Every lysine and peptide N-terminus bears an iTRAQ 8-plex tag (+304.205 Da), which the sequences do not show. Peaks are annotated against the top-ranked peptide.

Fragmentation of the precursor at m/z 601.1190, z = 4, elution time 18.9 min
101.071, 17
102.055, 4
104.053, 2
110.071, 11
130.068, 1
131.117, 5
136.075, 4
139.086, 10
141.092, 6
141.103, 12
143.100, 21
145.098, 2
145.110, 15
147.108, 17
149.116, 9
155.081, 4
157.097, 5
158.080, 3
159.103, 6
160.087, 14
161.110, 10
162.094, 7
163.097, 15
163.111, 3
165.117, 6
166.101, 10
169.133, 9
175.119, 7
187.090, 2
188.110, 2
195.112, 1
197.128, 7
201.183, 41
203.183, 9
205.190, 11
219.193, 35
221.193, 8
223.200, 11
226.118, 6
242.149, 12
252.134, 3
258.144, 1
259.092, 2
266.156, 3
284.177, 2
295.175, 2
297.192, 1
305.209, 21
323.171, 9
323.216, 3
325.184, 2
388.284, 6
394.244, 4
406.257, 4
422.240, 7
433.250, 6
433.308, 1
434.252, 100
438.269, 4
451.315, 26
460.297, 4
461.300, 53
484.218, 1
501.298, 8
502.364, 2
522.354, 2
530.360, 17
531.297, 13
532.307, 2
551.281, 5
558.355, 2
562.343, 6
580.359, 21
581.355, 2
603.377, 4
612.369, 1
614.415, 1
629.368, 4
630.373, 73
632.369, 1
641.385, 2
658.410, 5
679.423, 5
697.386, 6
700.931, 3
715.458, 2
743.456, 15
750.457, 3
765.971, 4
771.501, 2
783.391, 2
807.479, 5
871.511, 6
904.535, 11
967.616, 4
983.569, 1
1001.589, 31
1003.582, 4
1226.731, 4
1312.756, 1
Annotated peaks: 451.315 = y1+ +K; 580.359 = y2+ +E; 679.423 = y3+ +V; 750.457 = y4+ +A; 807.479 = y5+ +G; 904.535 = y6+ +P; 1001.589 = y7+ +P; 501.298 = y7++; 765.971 = y9++ +PK; 434.252 = b1+ +E; 531.297 = b2+ +P; 630.373 = b3+ +V; 743.456 = b4+ +I; 871.511 = b5+ +Q; 700.931 = b7++ +PK; 562.343 = y2-H2O+; 983.569 = y7-H2O+; 612.369 = b3-H2O+; 406.257 = a1+; 715.458 = a4+; 226.118 = PGA internal; 252.134 = PPG internal; 323.171 = PPGA internal; 325.184 = PGAV internal; 422.240 = PPGAV internal; 438.269 = PVIQ internal; 551.281 = PPGAVE internal; 658.410 = QPK internal; 771.501 = IQPK internal; 967.616 = PVIQPK internal; 101.071 = Q immonium; 102.055 = E immonium; 305.209 = tag ion
Candidate peptides: {"EPVIQPKPPGAVEK": "99%"}
PTMs: only the fixed ones
Chemical formula: C89[13C]21H185N26[15N]3O29
Monoisotopic mass: 2400.4509 Da
Intensity explained: 46%
Bonds covered: 12 of 13
Protein: NADH dehydrogenase [ubiquinone] 1 beta subcomplex subunit 6 (A0A3Q1GNE7)
Precursor neutral mass: 2400.447 Da
Order not shown by the fragments: P6-K7

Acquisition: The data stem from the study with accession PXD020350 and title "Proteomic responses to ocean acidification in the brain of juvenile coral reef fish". The sample was obtained from Acanthochromis polyacanthus. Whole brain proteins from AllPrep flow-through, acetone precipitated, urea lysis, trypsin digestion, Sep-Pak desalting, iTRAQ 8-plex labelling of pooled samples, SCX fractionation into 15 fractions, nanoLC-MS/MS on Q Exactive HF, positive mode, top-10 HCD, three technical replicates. Conditions of this sample: material: whole brain; time: juvenile, 5 weeks old; extract: protein, tryptic peptides, SCX fractionated; mixed channels: control and elevated CO2 (short-term, long-term, inter-generational) for sensitive and tolerant parental phenotypes. Digestion enzyme: trypsin. These spectra were measured on Q Exactive HF.